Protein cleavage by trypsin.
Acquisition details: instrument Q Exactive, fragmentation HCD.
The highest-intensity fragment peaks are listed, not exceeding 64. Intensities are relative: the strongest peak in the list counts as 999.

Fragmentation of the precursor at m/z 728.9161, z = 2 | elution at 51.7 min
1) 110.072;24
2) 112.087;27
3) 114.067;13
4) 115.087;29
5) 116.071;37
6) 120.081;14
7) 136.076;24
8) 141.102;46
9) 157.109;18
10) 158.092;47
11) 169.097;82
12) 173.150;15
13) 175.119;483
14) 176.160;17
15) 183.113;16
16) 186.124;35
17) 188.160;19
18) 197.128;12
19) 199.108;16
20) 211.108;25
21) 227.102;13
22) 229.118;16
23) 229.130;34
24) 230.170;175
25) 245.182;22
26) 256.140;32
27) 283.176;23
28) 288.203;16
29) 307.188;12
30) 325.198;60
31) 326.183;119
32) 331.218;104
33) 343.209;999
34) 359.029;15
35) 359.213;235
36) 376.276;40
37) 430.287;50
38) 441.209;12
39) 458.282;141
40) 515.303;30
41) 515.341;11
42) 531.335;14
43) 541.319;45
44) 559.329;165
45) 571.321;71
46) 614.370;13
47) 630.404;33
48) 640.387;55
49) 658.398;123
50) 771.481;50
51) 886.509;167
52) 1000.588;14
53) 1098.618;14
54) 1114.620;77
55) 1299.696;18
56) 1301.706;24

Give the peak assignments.
y1 +R = 175.119 | y3 +PA = 343.209 | y5 +LD = 571.321 | y10 = 1098.618 | b1 +(tmt)-E = 359.213 | b2 +V = 458.282 | b3 +T = 559.329 | b4 +V = 658.398 | b5 +L = 771.481 | b6 +D = 886.509 | b8 +LD = 1114.620 | y1-H2O = 157.109 | y1-NH3 = 158.092 | y2-NH3 = 229.130 | y3-H2O = 325.198 | y3-NH3 = 326.183 | y4-NH3 = 441.209 | b3-H2O = 541.319 | b4-H2O = 640.387 | a1 = 331.218 | a2 = 430.287 | a3 = 531.335 | a4 = 630.404 | internal PA-CO = 141.102 | internal PA = 169.097 | internal LD = 229.118 | immonium R-NH3 = 112.087 | cleaved tag = 230.170

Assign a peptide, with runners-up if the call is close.
(tmt)-EVTVLDLDPAR (99%)

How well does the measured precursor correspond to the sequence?
The deviation from the calculated m/z of 728.9141 is +2.8 ppm.

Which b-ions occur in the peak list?
b1, b2, b3, b4, b5, b6 and b8.